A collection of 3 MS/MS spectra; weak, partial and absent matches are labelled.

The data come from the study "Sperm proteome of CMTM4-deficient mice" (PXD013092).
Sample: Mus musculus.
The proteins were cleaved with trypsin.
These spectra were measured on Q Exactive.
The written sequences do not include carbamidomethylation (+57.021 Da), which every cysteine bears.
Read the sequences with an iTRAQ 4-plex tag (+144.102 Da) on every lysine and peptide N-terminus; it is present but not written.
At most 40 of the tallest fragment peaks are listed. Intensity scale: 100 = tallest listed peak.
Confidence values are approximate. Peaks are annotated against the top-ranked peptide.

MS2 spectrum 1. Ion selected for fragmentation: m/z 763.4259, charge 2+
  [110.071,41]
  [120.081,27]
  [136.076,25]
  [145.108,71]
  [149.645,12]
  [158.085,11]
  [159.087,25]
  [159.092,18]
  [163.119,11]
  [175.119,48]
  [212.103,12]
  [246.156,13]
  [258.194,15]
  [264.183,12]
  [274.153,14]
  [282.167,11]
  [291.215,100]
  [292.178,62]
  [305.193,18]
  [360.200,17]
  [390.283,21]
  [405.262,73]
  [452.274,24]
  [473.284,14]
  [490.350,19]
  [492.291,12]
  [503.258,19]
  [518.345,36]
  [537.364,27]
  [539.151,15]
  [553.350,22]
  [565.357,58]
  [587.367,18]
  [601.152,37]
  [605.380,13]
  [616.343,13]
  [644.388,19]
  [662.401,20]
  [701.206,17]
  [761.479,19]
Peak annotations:
- 291.215: y1
- 390.283: y2
- 553.350: y3
- 274.153: b1
- 503.258: b3
- 616.343: b4
- 246.156: a1
- 136.076: immonium Y
- 145.108: tag ion
Potential peptides:
1. ETQLLEDYVK, 80%
2. HAVLIQASCRAR, 5%
Different peptides fit this precursor.

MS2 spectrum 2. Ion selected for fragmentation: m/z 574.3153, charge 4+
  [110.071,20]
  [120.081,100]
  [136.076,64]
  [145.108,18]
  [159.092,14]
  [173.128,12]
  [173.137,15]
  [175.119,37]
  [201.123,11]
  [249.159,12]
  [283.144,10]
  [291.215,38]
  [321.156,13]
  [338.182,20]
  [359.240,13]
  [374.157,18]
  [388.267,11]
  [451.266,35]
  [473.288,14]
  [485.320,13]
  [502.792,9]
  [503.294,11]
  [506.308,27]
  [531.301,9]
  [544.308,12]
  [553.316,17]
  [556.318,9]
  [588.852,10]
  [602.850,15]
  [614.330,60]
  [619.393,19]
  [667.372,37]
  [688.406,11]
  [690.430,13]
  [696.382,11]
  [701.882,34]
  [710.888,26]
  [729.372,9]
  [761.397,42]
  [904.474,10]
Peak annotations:
- 175.119: y1
- 338.182: y2
- 451.266: y3
- 614.330: y4
- 761.397: y5
- 502.792: b7^2
- 553.316: b8^2
- 602.850: b9^2
- 667.372: b10^2
- 710.888: b11^2
- 321.156: y2-17
- 544.308: b8-18^2
- 701.882: b11-18^2
- 173.128: internal-TV-28
- 201.123: internal-TV
- 110.071: immonium H
- 120.081: immonium F
- 136.076: immonium Y
- 145.108: tag ion
- 503.294: b7^2 isotope
Potential peptides:
1. HNLLRPETVESLFYLYR, 99%
Modified residues: only the fixed ones
Calculated mass: 2293.2341 Da
Source protein: Endoplasmic reticulum mannosyl-oligosaccharide 1,2-alpha-mannosidase (Man1b1, A2AJ15)
Order not fixed by the main ion series: H1-E7

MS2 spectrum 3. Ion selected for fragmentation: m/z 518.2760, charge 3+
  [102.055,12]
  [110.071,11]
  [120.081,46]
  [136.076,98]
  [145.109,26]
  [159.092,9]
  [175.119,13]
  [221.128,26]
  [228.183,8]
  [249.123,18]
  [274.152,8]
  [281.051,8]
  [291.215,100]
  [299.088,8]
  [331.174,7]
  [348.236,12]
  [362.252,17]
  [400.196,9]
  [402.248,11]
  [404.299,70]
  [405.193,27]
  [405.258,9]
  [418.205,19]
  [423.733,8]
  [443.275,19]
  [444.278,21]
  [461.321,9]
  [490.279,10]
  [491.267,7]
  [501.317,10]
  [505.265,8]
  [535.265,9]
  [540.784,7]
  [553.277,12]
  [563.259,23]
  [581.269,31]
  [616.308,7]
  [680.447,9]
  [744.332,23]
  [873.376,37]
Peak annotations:
- 291.215: y1
- 404.299: y2
- 680.447: y4
- 331.174: b2
- 418.205: b3
- 581.269: b4
- 744.332: b5
- 873.376: b6
- 400.196: b3-18
- 563.259: b4-18
- 553.277: a4
- 102.055: immonium E
- 136.076: immonium Y
- 145.109: tag ion
Potential peptides:
1. ADSYYEYLLK, 99%
Modified residues: only the fixed ones
Calculated mass: 1551.8064 Da
Source protein: Endoplasmic reticulum mannosyl-oligosaccharide 1,2-alpha-mannosidase (Man1b1, A2AJ15)
Order not fixed by the main ion series: A1-D2, Y7-L8